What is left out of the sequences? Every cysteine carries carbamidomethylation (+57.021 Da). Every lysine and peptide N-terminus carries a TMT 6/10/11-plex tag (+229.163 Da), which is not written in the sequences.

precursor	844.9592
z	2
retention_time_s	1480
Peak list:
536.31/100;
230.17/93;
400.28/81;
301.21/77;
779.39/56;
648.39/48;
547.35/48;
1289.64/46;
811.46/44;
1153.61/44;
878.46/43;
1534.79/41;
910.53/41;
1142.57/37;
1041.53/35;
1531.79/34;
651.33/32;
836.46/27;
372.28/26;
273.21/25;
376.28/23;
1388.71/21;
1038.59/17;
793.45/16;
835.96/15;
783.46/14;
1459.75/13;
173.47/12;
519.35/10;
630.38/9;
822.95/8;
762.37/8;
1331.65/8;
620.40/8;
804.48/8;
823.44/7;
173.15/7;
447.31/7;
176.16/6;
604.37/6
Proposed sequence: AVFTYVQDCK [99%]
Modified residues: only the fixed ones
Calculated mass: 1687.9009 Da
Error: +1.7 ppm
Intensity explained: 87%
Neutral mass: 1687.904 Da
Order taken from the database: none
Peak identities: [(536.31, "y2"), (230.17, "whole tag"), (400.28, "b2"), (301.21, "b1"), (779.39, "y4"), (648.39, "b4"), (547.35, "b3"), (1289.64, "y8"), (811.46, "b5"), (1153.61, "b8"), (878.46, "y5"), (910.53, "b6"), (1142.57, "y7"), (1041.53, "y6"), (651.33, "y3"), (836.46, "parent-H2O++ isotope"), (372.28, "a2"), (273.21, "a1"), (376.28, "y1"), (1388.71, "y9"), (1038.59, "b7"), (793.45, "b5-H2O"), (835.96, "parent-H2O++"), (783.46, "a5"), (519.35, "a3"), (630.38, "b4-H2O"), (762.37, "y4-NH3"), (620.40, "a4")]

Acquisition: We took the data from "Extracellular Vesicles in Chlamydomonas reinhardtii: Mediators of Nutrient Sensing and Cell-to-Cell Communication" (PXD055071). This sample is of Chlamydomonas reinhardtii origin. Cleavage enzyme: trypsin. Fragment spectra were generated by HCD and measured on Orbitrap Fusion.